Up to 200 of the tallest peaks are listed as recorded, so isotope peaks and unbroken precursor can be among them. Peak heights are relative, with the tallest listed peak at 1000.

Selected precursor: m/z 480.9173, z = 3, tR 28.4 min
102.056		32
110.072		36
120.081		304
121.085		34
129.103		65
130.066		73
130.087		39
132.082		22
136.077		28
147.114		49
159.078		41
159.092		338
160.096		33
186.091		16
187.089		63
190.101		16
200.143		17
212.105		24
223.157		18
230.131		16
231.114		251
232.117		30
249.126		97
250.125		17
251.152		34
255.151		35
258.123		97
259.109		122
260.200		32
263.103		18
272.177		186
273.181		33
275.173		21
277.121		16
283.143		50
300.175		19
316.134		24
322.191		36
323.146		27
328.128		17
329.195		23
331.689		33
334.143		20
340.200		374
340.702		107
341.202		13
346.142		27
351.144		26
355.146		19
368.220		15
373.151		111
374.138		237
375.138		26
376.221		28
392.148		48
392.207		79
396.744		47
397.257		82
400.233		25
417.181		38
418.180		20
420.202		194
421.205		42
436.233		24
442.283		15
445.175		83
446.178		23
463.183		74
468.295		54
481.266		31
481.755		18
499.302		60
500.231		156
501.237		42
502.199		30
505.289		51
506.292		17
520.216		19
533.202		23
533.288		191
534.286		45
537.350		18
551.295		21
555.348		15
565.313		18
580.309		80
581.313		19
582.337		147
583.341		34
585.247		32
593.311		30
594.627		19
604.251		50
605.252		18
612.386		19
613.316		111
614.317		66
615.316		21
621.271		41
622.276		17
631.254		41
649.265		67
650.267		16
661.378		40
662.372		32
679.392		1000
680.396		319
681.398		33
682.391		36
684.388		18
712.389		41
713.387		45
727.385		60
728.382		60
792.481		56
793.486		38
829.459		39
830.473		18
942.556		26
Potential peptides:
- EFDAWIPNAHIK: confident
Chemical formula: C68H97N17O18
Share of listed intensity explained: 70%
Bonds covered: 10 of 11
Source protein: Transaldolase (C3Y92_19340, A0A4P6HR27)
Location: 102-113
Observed mass: 1439.730 Da
Stretches of unproven order: E1-F2
Ion assignments: 102.06 -> a_1 | 110.07 -> imm(H) | 120.08 -> imm(F) | 121.09 -> imm(F) isotope | 129.10 -> y_1-H2O | 130.09 -> y_1-NH3 | 147.11 -> y_1 | 159.09 -> imm(W) | 160.10 -> imm(W) isotope | 212.11 -> internal PN | 223.16 -> internal HI-CO | 230.13 -> internal AW-CO | 249.13 -> a_2 | 251.15 -> internal HI | 258.12 -> internal AW | 259.11 -> b_2-H2O | 260.20 -> y_2 | 263.10 -> internal FD | 272.18 -> internal WI-CO | 273.18 -> internal WI-CO isotope | 277.12 -> b_2 | 283.14 -> internal PNA | 300.18 -> internal WI | 322.19 -> internal AHI | 323.15 -> internal NAH | 331.69 -> y_6-NH3^2+ | 334.14 -> internal FDA | 340.20 -> y_6^2+ | 340.70 -> y_6^2+ isotope | 341.20 -> y_6^2+ 2nd isotope | 373.15 -> internal DAW | 374.14 -> b_3-H2O | 375.14 -> b_3-H2O isotope | 392.15 -> b_3 | 396.74 -> y_7^2+ | 397.26 -> y_3 | 420.20 -> internal PNAH | 421.21 -> internal PNAH isotope | 436.23 -> internal NAHI | 445.18 -> b_4-H2O | 446.18 -> b_4-H2O isotope | 463.18 -> b_4 | 468.30 -> y_4 | 533.29 -> internal PNAHI | 534.29 -> internal PNAHI isotope | 565.31 -> y_5-NH3 | 582.34 -> y_5 | 583.34 -> y_5 isotope | 621.27 -> a_5 | 622.28 -> a_5 isotope | 631.25 -> b_5-H2O | 649.27 -> b_5 | 650.27 -> b_5 isotope | 662.37 -> y_6-NH3 | 679.39 -> y_6 | 680.40 -> y_6 isotope | 681.40 -> y_6 2nd isotope | 792.48 -> y_7 | 793.49 -> y_7 isotope
Further peaks fit a co-eluting peptide: MRPDIVFGFTQK, 3+, precursor 480.26. Ions: 275.17 -> y_2 | 376.22 -> y_3 | 500.23 -> b_4 | 580.31 -> y_5 | 613.32 -> b_5 | 712.39 -> b_6 | 727.39 -> y_6

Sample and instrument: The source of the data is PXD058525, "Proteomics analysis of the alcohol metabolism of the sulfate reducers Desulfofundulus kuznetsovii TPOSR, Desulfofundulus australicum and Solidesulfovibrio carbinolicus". Digested with trypsin. Recorded with HCD fragmentation (instrument: Orbitrap Exploris 480).